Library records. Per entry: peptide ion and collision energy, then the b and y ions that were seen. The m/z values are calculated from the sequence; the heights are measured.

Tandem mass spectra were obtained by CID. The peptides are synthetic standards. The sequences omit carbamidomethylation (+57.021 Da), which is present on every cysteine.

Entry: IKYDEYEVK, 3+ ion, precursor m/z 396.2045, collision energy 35
121.597 [1] "b(2)++"
147.113 [60] "y(1)"
188.116 [2] "y(3)++"
203.128 [1] "b(3)++"
242.186 [64] "b(2)"
246.181 [354] "y(2)"
260.642 [157] "b(4)++"
269.647 [188] "y(4)++"
325.163 [207] "b(5)++"
334.169 [6] "y(5)++"
375.224 [301] "y(3)"
405.250 [14] "b(3)"
406.695 [31] "b(6)++"
471.216 [164] "b(7)++"
473.214 [311] "y(7)++"
520.277 [86] "b(4)"
537.261 [999] "y(8)++"
538.287 [582] "y(4)"
649.319 [162] "b(5)"
667.330 [83] "y(5)"
782.357 [16] "y(6)"
812.383 [31] "b(6)"
941.425 [19] "b(7)"
945.420 [17] "y(7)"

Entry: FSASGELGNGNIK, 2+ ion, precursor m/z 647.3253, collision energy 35
235.108 [64] "b(2)"
260.197 [39] "y(2)"
306.145 [29] "b(3)"
358.208 [17] "y(7)++"
374.240 [62] "y(3)"
393.177 [97] "b(4)"
431.261 [184] "y(4)"
450.198 [41] "b(5)"
451.241 [10] "y(9)++"
494.757 [39] "y(10)++"
530.275 [306] "y(11)++"
545.304 [187] "y(5)"
573.791 [47] "y(12)++"
579.241 [134] "b(6)"
602.326 [999] "y(6)"
692.325 [208] "b(7)"
715.410 [583] "y(7)"
749.346 [47] "b(8)"
844.452 [231] "y(8)"
863.389 [56] "b(9)"
901.474 [549] "y(9)"
920.411 [34] "b(10)"
988.506 [429] "y(10)"
1034.454 [51] "b(11)"
1059.543 [240] "y(11)"
1146.575 [33] "y(12)"
1147.538 [143] "b(12)"

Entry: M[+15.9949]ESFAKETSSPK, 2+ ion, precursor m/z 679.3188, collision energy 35
244.166 [360] "y(2)"
277.085 [283] "b(2)"
331.198 [160] "y(3)"
355.663 [1] "b(6)++"
364.117 [186] "b(3)"
388.711 [12] "y(7)++"
418.230 [114] "y(4)"
420.184 [10] "b(7)++"
424.230 [53] "y(8)++"
470.708 [8] "b(8)++"
497.764 [160] "y(9)++"
511.186 [53] "b(4)"
514.224 [30] "b(9)++"
519.277 [619] "y(5)"
541.280 [989] "y(10)++"
582.223 [150] "b(5)"
605.801 [170] "y(11)++"
606.266 [170] "b(11)++"
710.318 [44] "b(6)"
776.415 [837] "y(7)"
839.360 [233] "b(7)"
847.452 [999] "y(8)"
940.408 [114] "b(8)"
994.520 [722] "y(9)"
1027.440 [86] "b(9)"
1081.552 [909] "y(10)"
1114.472 [313] "b(10)"
1210.595 [79] "y(11)"
1211.525 [50] "b(11)"

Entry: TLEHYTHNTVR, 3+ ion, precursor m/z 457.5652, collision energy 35
175.119 [35] "y(1)"
188.121 [57] "y(3)++"
215.139 [217] "b(2)"
245.143 [3] "y(4)++"
274.187 [22] "y(2)"
313.672 [98] "y(5)++"
322.656 [1] "b(5)++"
344.182 [30] "b(3)"
364.196 [48] "y(6)++"
373.179 [2] "b(6)++"
375.235 [107] "y(3)"
441.709 [158] "b(7)++"
445.728 [227] "y(7)++"
481.241 [29] "b(4)"
489.278 [310] "y(4)"
498.730 [59] "b(8)++"
514.257 [631] "y(8)++"
549.254 [33] "b(9)++"
578.778 [999] "y(9)++"
598.788 [14] "b(10)++"
626.337 [86] "y(5)"
635.320 [143] "y(10)++"
644.304 [16] "b(5)"
727.385 [107] "y(6)"
745.352 [34] "b(6)"
882.410 [7] "b(7)"
890.448 [94] "y(7)"
996.453 [1] "b(8)"
1027.507 [1] "y(8)"

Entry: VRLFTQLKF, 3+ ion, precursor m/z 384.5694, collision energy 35
166.086 [380] "y(1)"
185.134 [10] "b(3)++"
204.136 [27] "y(3)++"
256.177 [65] "b(2)"
258.668 [89] "b(4)++"
268.166 [109] "y(4)++"
294.181 [62] "y(2)"
309.192 [557] "b(5)++"
318.689 [243] "y(5)++"
369.261 [136] "b(3)"
373.221 [999] "b(6)++"
392.224 [4] "y(6)++"
407.265 [744] "y(3)"
429.763 [62] "b(7)++"
448.766 [35] "y(7)++"
493.811 [359] "b(8)++"
516.329 [225] "b(4)"
526.816 [54] "y(8)++"
535.324 [500] "y(4)"
617.377 [111] "b(5)"
636.372 [123] "y(5)"
745.436 [19] "b(6)"
858.520 [83] "b(7)"

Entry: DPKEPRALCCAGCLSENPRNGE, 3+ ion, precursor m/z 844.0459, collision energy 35
235.616 [4] "b(4)++"
238.117 [4] "y(4)++"
284.142 [20] "b(5)++"
319.125 [14] "y(3)"
341.182 [63] "b(3)"
343.664 [32] "y(6)++"
362.193 [4] "b(6)++"
408.186 [22] "y(7)++"
454.253 [34] "b(8)++"
470.225 [96] "b(4)"
475.226 [35] "y(4)"
508.244 [40] "y(9)++"
567.277 [54] "b(5)"
572.279 [376] "y(5)"
588.259 [67] "y(10)++"
614.284 [62] "b(10)++"
649.803 [80] "b(11)++"
652.288 [61] "y(12)++"
678.313 [153] "b(12)++"
686.322 [285] "y(6)"
723.378 [39] "b(6)"
732.304 [25] "y(13)++"
758.329 [264] "b(13)++"
794.416 [576] "b(7)"
812.319 [306] "y(14)++"
814.871 [167] "b(14)++"
815.364 [260] "y(7)"
858.387 [30] "b(15)++"
868.861 [41] "y(15)++"
902.396 [435] "y(8)"
904.380 [60] "y(16)++"
907.500 [24] "b(8)"
922.908 [505] "b(16)++"
979.930 [157] "b(17)++"
982.430 [97] "y(17)++"
1015.480 [195] "y(9)"
1028.456 [67] "b(18)++"
1030.957 [999] "y(18)++"
1067.530 [141] "b(9)"
1095.478 [474] "y(19)++"
1106.506 [62] "b(19)++"
1159.525 [142] "y(20)++"
1163.528 [27] "b(20)++"
1175.511 [63] "y(10)"
1192.039 [48] "b(21)++"
1208.052 [29] "y(21)++"
1227.561 [15] "b(10)"
1232.532 [96] "y(11)"
1298.598 [24] "b(11)"
1303.570 [52] "y(12)"
1355.620 [10] "b(12)"
1463.600 [9] "y(13)"
1628.734 [3] "b(14)"
1715.766 [3] "b(15)"

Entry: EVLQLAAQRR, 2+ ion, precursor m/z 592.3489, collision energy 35
175.119 [49] "y(1)"
229.118 [70] "b(2)"
301.180 [9] "y(5)++"
331.220 [10] "y(2)"
342.202 [35] "b(3)"
357.722 [31] "y(6)++"
421.751 [45] "y(7)++"
459.279 [16] "y(3)"
470.261 [95] "b(4)"
478.293 [121] "y(8)++"
505.293 [4] "b(9)++"
527.828 [473] "y(9)++"
530.316 [30] "y(4)"
583.345 [999] "b(5)"
601.353 [30] "y(5)"
654.382 [58] "b(6)"
714.437 [33] "y(6)"
725.419 [10] "b(7)"
842.495 [16] "y(7)"
853.478 [4] "b(8)"
955.580 [8] "y(8)"
1009.579 [155] "b(9)"

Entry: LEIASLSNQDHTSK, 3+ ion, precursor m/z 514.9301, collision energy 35
147.113 [2] "y(1)"
168.100 [1] "y(3)++"
234.145 [14] "y(2)"
236.629 [5] "y(4)++"
243.134 [860] "b(2)"
294.143 [3] "y(5)++"
335.193 [25] "y(3)"
356.218 [148] "b(3)"
358.172 [11] "y(6)++"
415.194 [44] "y(7)++"
427.255 [63] "b(4)"
472.251 [31] "y(4)"
515.252 [1] "y(9)++"
587.278 [32] "y(5)"
594.286 [999] "y(11)++"
604.799 [3] "b(11)++"
627.371 [19] "b(6)"
655.323 [10] "b(12)++"
698.839 [11] "b(13)++"
714.403 [18] "b(7)"
715.337 [705] "y(6)"
715.350 [705] "y(13)++"
828.446 [7] "b(8)"
829.380 [31] "y(7)"
916.412 [36] "y(8)"
956.505 [1] "b(9)"
1029.496 [4] "y(9)"
1071.532 [1] "b(10)"
1116.528 [7] "y(10)"
1187.565 [2] "y(11)"

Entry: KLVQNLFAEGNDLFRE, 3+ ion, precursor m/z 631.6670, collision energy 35
226.119 [3] "y(3)++"
235.160 [3] "b(4)++"
242.186 [8] "b(2)"
292.182 [7] "b(5)++"
304.162 [346] "y(2)"
340.174 [7] "y(5)++"
341.255 [64] "b(3)"
348.724 [55] "b(6)++"
397.196 [47] "y(6)++"
422.258 [94] "b(7)++"
425.706 [80] "y(7)++"
451.230 [556] "y(3)"
457.777 [137] "b(8)++"
469.313 [42] "b(4)"
490.228 [176] "y(8)++"
522.298 [404] "b(9)++"
525.746 [203] "y(9)++"
550.809 [153] "b(10)++"
564.314 [312] "y(4)"
583.356 [709] "b(5)"
599.280 [89] "y(10)++"
607.830 [120] "b(11)++"
655.822 [9] "y(11)++"
665.344 [274] "b(12)++"
679.341 [224] "y(5)"
696.440 [307] "b(6)"
721.886 [277] "b(13)++"
776.873 [54] "y(13)++"
793.384 [221] "y(6)"
795.420 [327] "b(14)++"
826.407 [36] "y(14)++"
843.509 [335] "b(7)"
850.405 [394] "y(7)"
873.470 [999] "b(15)++"
882.949 [14] "y(15)++"
914.546 [260] "b(8)"
979.448 [149] "y(8)"
1043.588 [136] "b(9)"
1050.485 [118] "y(9)"
1100.610 [39] "b(10)"
1197.553 [16] "y(10)"
1214.653 [1] "b(11)"
1310.638 [1] "y(11)"
1329.680 [4] "b(12)"
1442.764 [1] "b(13)"

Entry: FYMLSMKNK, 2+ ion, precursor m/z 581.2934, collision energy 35
261.156 [96] "y(2)"
304.165 [11] "y(5)++"
311.139 [440] "b(2)"
360.707 [13] "y(6)++"
389.251 [60] "y(3)"
426.228 [215] "y(7)++"
442.180 [245] "b(3)"
451.219 [17] "b(7)++"
507.759 [223] "y(8)++"
508.241 [84] "b(8)++"
520.291 [155] "y(4)"
555.264 [110] "b(4)"
607.323 [543] "y(5)"
642.296 [86] "b(5)"
720.407 [590] "y(6)"
773.336 [41] "b(6)"
851.448 [999] "y(7)"
901.431 [31] "b(7)"
1014.511 [67] "y(8)"
1015.474 [114] "b(8)"